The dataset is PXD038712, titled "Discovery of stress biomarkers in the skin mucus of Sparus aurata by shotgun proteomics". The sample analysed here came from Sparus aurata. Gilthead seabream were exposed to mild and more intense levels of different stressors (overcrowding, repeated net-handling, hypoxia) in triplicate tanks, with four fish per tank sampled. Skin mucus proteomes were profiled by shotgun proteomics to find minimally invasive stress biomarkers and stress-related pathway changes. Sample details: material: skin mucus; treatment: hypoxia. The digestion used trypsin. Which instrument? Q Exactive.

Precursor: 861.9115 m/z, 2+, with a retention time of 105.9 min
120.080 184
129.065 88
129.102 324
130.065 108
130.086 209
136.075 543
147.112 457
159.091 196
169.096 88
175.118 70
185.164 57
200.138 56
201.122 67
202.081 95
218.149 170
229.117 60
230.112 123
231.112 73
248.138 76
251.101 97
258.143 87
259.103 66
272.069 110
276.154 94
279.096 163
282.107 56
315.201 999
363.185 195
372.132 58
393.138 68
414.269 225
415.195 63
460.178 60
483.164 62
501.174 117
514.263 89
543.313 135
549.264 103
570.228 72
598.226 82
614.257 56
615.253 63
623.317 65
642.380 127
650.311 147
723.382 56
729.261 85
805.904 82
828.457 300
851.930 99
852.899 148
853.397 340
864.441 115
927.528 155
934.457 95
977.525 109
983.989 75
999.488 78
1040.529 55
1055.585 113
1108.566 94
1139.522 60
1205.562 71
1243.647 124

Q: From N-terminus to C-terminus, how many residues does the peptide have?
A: Its length is 14 residues.

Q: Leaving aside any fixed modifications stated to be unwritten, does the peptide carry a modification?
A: None to report.

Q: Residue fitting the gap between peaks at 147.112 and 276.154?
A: Gap: 129.042 | Match: glutamate (E) | Residue mass: 129.043

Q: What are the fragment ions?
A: 147.112: y1, 276.154: y2, 363.185: y3, 549.264: y4, 650.311: y5, 864.441: y7, 977.525: y8, 1108.566: y9, 623.317: y10 2+, 615.253: b5, 129.102: y1-H2O, 130.086: y1-NH3, 258.143: y2-H2O, 259.103: b2-NH3, 460.178: b4-H2O, 598.226: b5-NH3, 729.261: b6-NH3, 248.138: a2, 852.899: p-H2O 2+, 853.397: p-NH3 2+, 120.080: imm. F, 159.091: imm. W

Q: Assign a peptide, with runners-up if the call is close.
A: QFSDHMLTITWSEK
Confidence: 99%
Probably mixed in: YDNSGMQVWVEVPAK (2+), giving 218.149: y2, 279.096: b2, 315.201: y3, 393.138: b3, 414.269: y4, 543.313: y5, 642.380: y6, 828.457: y7, 927.528: y8, 1055.585: y9, 1243.647: y11